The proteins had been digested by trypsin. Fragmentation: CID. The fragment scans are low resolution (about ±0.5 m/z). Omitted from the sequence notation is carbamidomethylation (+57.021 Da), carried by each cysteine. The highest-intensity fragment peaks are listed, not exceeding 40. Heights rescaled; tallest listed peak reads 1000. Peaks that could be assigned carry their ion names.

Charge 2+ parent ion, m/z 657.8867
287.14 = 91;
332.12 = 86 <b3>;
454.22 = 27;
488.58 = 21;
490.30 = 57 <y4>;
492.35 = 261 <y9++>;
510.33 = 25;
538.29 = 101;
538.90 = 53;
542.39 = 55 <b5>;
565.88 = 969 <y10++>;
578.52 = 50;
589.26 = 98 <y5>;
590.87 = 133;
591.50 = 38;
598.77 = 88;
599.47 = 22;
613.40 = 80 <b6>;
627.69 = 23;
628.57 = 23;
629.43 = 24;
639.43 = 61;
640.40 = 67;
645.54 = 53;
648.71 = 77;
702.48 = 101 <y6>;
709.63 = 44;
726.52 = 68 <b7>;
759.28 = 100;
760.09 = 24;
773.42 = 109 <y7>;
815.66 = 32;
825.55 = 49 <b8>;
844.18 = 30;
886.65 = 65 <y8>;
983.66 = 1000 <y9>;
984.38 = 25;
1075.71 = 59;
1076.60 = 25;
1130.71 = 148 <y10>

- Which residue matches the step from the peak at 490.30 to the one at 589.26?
  A residue mass of 99.07, that of valine (V), matches the observed gap of 98.96.

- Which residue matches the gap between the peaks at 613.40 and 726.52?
  It works out to 113.12, which fits leucine or isoleucine (L/I) (residue mass 113.08).

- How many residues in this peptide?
  Number of residues: 12.

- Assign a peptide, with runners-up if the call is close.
  LAFPLAIVDEVK (almost certain, 99%)

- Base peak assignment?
  Assignment for m/z 983.66: y9, i.e. the last 9 residues (PLAIVDEVK), charge 1+.